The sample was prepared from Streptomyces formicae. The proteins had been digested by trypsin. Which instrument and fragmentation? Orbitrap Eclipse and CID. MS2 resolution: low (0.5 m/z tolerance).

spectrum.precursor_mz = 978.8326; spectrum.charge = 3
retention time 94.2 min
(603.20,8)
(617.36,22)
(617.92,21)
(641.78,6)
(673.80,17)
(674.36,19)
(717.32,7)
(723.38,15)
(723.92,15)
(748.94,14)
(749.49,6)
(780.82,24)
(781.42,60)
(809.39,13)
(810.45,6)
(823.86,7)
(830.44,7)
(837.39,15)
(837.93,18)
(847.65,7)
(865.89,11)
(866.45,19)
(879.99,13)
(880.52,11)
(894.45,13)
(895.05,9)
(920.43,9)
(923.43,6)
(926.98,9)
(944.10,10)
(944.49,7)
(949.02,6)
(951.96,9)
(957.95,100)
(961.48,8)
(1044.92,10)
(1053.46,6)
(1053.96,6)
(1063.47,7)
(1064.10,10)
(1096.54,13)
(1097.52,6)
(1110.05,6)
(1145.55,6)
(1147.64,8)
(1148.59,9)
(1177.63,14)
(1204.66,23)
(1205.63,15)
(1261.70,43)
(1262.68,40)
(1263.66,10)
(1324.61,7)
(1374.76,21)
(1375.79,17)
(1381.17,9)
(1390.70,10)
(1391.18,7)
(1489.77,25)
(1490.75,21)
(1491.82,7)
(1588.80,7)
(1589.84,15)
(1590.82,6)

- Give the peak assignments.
  y7+ 847.65, y11+ 1147.64, y12+ 1204.66, y13+ 1261.70, y14+ 1374.76, y15+ 1489.77, y16+ 1588.80, y18++ 920.43, y21++ 1063.47, y23++ 1177.63, b4+ 809.39, b5+ 866.45, b7+ 1096.54, b8++ 617.36, b9++ 673.80, b10++ 723.38, b11++ 780.82, b12++ 837.39, b13++ 865.89, b14++ 894.45, b18++ 1044.92, b24++ 1381.17, y7-NH3+ 830.44, b4+ isotope 810.45, b7+ isotope 1097.52, y13+ isotope 1262.68, y14+ isotope 1375.79, y15+ isotope 1490.75

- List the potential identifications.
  {"(+304.21)-M(+15.99)ELDGTEHLVDLGGGDGAFVELALR": "firm"}

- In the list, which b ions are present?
  b4, b5, b7, b8, b9, b10, b11, b12, b13, b14, b18 and b24.

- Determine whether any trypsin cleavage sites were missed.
  No missed cleavages.